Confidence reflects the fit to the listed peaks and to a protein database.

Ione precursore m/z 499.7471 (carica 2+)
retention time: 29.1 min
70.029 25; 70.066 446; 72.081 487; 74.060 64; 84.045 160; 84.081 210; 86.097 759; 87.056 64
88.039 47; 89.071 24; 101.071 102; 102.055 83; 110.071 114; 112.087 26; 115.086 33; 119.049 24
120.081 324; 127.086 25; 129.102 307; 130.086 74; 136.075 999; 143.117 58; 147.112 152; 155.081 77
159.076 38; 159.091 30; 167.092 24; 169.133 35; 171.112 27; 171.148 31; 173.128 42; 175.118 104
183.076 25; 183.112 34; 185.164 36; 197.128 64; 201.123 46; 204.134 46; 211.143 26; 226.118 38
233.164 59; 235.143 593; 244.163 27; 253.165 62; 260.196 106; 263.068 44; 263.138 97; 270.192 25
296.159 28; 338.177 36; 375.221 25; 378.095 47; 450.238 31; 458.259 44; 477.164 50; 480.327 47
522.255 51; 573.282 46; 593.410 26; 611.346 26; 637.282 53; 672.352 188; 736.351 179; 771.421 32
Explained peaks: y1 at 147.112, y2 at 260.196, y3 at 375.221, y4 at 522.255, y5 at 637.282, y6 at 736.351, b2 at 263.138, y1-H2O at 129.102, y1-NH3 at 130.086, y4-CH4SO at 458.259, y5-CH4SO at 573.282, y6-CH4SO at 672.352, y7-CH4SO at 771.421, a2 at 235.143, int DM[Oxidation] at 263.068, int DM[Oxidation]D at 378.095, int VDM[Oxidation]D at 477.164, immonium V at 72.081, immonium K-NH3 at 84.081, immonium L/I at 86.097, immonium D at 88.039, immonium Y at 136.075
Top candidate: YVVDM[Oxidation]DLK - confident
Modifications: oxidation on M5
Theoretical neutral mass: 997.4790 Da
Precursor mass error: +0.6 ppm
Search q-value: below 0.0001
Species: Phaeodactylum tricornutum

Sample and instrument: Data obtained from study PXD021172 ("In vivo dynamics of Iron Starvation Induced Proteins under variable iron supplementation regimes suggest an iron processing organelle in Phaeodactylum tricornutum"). The sample was taken from Phaeodactylum tricornutum. The sample: material: cells. Protease for the digest: trypsin. The experiment used Q Exactive Plus as its mass spectrometer.